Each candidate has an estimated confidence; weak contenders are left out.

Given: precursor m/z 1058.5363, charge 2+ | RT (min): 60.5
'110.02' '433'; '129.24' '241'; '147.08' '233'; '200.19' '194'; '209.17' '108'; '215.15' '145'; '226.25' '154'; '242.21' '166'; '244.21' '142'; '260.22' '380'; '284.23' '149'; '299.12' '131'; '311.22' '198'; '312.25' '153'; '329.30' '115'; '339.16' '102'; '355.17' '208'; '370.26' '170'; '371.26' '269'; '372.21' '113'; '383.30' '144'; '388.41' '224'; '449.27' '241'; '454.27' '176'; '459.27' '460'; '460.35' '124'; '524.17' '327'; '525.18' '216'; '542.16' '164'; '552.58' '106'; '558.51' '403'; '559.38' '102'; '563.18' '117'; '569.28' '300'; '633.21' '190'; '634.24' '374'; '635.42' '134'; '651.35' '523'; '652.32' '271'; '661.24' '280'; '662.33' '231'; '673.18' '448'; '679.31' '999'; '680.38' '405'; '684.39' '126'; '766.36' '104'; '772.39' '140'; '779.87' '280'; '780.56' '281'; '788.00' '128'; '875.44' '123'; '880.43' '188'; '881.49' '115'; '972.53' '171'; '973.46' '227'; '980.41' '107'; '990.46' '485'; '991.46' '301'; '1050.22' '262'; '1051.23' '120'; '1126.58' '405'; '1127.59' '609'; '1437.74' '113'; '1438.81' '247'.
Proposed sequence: EGGINAHPVDPQEVDVAQLK (99%)
Mass error: -0.8 ppm
Matched intensity: 56%
Cleavages seen: 11 of 19
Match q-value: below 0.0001
Measured neutral mass: 2115.058 Da
Assigned peaks: imm(H) = 110.02, y1 = 147.08, y2-H2O = 242.21, b3 = 244.21, y2 = 260.22, b4-H2O = 339.16, y3-H2O = 370.26, y3-NH3 = 371.26, b5-NH3 = 454.27, y4 = 459.27, y4 M+1 = 460.35, b6-H2O = 524.17, b6 = 542.16, y5 = 558.51, y5 M+1 = 559.38, a7 = 651.35, b7-H2O = 661.24, y6 or b13++ = 673.18, b7 = 679.31, b7 M+1 = 680.38, y7 = 772.39, y14++ = 788.00, b9 = 875.44, y16++ = 880.43, b10-H2O = 972.53, b10-NH3 = 973.46, b10 = 990.46, b10 M+1 = 991.46, y10 = 1126.58, y13 = 1437.74

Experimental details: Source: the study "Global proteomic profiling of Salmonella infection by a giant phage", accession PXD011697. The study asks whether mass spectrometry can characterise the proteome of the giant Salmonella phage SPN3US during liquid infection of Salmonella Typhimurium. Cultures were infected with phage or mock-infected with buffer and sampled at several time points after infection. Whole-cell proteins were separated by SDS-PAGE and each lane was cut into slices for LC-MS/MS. Digestion: trypsin. Measurements were performed with Orbitrap Fusion Lumos as the instrument. Fragments were measured at unit resolution, so match them within 0.5 m/z.